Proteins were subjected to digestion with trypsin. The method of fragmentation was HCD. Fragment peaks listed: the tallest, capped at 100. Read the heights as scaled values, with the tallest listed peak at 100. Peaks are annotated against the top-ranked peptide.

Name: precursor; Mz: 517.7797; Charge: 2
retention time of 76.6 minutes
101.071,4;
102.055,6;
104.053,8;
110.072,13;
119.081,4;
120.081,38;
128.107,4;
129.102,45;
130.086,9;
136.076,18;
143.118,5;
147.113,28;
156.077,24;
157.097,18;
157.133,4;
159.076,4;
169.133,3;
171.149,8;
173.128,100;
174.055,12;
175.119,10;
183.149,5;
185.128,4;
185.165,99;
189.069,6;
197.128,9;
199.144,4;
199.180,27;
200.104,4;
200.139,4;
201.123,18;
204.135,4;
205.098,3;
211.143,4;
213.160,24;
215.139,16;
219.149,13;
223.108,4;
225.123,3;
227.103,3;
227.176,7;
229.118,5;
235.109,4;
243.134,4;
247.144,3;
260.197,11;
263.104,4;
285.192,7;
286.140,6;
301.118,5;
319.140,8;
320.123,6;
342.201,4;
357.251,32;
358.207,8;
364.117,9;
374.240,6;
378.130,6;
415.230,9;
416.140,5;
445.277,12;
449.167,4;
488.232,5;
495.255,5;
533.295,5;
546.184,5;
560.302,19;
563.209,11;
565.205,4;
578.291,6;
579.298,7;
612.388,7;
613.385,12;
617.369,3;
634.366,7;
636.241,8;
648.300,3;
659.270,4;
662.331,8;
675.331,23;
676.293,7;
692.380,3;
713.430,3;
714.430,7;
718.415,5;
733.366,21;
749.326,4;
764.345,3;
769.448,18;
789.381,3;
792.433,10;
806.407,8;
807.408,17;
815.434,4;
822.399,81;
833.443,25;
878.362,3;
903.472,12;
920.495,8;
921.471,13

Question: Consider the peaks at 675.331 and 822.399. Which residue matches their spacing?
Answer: The gap comes to 147.068. The residue that fits is phenylalanine (F), residue mass 147.068.

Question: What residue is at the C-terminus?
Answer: Lysine (K).

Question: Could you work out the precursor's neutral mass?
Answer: 1033.545 Da, from (m/z − 1.00728) × 2.

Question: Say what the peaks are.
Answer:
147.113 y_1+
260.197 y_2+
374.240 y_3+
445.277 y_4+
560.302 y_5+
675.331 y_6+
822.399 y_7+
921.471 y_8+
213.160 b_2+
129.102 y_1-H2O+
130.086 y_1-NH3+
185.165 a_2+
378.130 int FDD
416.140 int DDAN
449.167 int FDDA
120.081 imm F

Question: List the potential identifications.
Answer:
- LVFDDANIK, confident, 99%

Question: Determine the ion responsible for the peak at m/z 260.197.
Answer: It is y_2+ at m/z 260.197: the last 2 residues (IK), charge 1+.

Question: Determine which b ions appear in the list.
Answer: b2.